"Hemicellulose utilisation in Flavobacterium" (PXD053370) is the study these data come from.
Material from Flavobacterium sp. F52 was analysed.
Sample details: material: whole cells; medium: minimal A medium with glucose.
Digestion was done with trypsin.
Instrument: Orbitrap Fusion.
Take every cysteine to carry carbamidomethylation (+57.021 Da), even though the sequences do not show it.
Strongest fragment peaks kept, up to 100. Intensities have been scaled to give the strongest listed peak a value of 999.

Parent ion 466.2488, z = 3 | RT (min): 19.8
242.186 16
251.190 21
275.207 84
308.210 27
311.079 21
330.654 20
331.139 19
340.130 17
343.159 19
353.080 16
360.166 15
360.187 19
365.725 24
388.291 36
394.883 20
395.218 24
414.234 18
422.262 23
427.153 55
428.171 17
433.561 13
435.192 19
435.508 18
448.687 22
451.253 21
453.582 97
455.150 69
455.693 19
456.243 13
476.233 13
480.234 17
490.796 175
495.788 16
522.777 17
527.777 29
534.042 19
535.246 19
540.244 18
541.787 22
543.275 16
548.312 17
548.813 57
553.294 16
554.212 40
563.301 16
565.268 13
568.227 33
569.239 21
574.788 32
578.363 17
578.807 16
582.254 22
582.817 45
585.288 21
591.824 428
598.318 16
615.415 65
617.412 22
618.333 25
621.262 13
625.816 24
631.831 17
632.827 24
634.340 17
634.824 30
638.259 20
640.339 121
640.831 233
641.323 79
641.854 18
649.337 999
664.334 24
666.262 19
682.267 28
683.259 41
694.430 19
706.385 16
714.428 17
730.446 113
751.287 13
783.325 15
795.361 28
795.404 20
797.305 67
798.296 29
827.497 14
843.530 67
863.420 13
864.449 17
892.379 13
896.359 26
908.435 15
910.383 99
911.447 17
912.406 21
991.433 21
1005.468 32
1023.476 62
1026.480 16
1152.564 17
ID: VDSDHIDNLIKK
Reliability: 0.99
Alternatives: none in contention
PTMs: none
Chemical formula: C60H101N17O21
Error: -8.0 ppm
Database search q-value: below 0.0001
Order taken from the database: none
Assigned peaks:
649.337  y11 2+
591.824  y10 2+
640.831  y11-NH3 2+
490.796  y8 2+
640.339  y11-H2O 2+
730.446  y6
275.207  y2
455.150  internal DSDH
843.530  y7
615.415  y5
582.817  y10-H2O 2+
554.212  b5
388.291  y3
308.210  y5 2+
896.359  b8
365.725  y6 2+
395.218  y10 3+ iso1
625.816  b11 2+
422.262  y7 2+
448.687  b8 2+
251.190  y4 2+
991.433  b9-H2O
394.883  y10 3+
343.159  internal IDN
548.312  y9 2+
242.186  internal IK
456.243  internal IDNL